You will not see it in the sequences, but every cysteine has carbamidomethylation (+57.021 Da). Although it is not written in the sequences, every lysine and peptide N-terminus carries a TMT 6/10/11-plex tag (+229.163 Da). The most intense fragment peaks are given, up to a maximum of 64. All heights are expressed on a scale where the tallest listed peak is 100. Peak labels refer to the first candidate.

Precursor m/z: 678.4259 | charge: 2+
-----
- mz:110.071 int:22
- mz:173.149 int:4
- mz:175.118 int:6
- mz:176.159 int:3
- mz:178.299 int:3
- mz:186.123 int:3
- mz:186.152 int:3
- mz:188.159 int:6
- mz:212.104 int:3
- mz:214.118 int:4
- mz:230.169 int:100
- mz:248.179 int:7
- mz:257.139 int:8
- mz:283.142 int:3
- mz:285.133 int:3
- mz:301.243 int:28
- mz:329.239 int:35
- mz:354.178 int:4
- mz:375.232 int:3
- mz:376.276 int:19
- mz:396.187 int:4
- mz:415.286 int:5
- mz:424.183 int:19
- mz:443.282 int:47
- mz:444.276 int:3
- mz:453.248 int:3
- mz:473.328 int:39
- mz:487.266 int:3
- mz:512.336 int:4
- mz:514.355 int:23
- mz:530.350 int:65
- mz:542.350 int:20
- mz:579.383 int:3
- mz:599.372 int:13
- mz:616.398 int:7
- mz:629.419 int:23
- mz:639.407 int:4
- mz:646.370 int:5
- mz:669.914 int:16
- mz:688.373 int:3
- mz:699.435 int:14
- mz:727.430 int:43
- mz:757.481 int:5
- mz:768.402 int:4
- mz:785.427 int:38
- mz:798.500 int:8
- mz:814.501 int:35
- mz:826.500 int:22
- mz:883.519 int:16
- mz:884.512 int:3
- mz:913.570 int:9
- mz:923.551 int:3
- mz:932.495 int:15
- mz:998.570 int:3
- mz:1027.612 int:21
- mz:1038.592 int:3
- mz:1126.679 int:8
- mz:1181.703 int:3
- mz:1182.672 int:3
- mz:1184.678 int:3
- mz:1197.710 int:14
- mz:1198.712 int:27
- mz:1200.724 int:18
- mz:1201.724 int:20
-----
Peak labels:
int NV-CO: 186.123
int NV: 214.118
whole tag: 230.169
a1: 301.243
b1: 329.239
y1: 376.276
a2: 415.286
b2: 443.282
y2: 473.328
y3-H2O: 512.336
a3: 514.355
y3: 530.350
b3: 542.350
b4: 599.372
y4: 629.419
p-NH3^2: 669.914
a5: 699.435
b5: 727.430
y5: 757.481
a6: 798.500
y6: 814.501
b6: 826.500
b7: 883.519
y7: 913.570
y8: 1027.612
Rank 1: VNVGQVGPK
Probability: 99%
Mass error: +2.5 ppm
Bonds covered: 8 of 8
Observed mass: 1354.837 Da
Order taken from the database: none

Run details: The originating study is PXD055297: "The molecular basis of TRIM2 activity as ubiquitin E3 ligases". Organisms in this study: Homo sapiens and Mus musculus. Experimental condition: method: TMT isobaric labelling, high pH reversed-phase fractionation, nanoLC-MS/MS DDA; fraction: fraction 3. The enzyme used for digestion was trypsin. The data were collected using HCD fragmentation.